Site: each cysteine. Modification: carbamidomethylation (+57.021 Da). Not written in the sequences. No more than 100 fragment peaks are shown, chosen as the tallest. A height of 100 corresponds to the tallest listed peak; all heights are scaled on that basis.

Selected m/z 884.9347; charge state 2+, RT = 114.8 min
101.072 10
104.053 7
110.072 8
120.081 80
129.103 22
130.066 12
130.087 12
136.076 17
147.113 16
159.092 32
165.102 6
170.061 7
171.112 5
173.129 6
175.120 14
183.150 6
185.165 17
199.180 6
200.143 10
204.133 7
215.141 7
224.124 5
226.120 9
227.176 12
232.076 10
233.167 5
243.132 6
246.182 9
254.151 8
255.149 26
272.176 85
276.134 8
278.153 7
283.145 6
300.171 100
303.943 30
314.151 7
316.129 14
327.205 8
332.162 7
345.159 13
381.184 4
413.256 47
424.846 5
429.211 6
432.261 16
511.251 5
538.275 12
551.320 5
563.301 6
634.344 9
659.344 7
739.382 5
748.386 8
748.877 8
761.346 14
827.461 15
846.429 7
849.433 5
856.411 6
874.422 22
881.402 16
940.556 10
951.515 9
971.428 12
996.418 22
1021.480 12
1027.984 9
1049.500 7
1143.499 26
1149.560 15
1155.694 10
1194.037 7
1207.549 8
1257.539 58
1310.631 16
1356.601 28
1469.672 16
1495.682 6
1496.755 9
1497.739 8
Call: WLLVNFDCSAMWVK (confident, 99%)
Molecular formula: C83H121N19O20S2; Calculated mass: 1767.8477 Da; Precursor error: +4.1 ppm; Explained intensity: 50%; Bond coverage: 10 of 13; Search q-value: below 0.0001; Taxon: Mus musculus
Ion assignments: Imm-M 104.053, Imm-F 120.081, y1-H2O 129.103, y1-NH3 130.087, y1 147.113, Imm-W 159.092, LL-CO internal 199.180, LL internal 227.176, y2 246.182, a2 272.176, b2 300.171, LVN internal 327.205, b3 413.256, y3 432.261, y4 563.301, y5 634.344, y7 881.402, y9 1143.499, y10 1257.539, y11 1356.601

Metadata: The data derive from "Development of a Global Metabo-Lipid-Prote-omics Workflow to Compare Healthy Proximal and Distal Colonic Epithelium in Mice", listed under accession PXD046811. The sample comes from Mus musculus. Proteolytic enzyme: trypsin. Spectra from Q Exactive HF-X, fragmentation method HCD.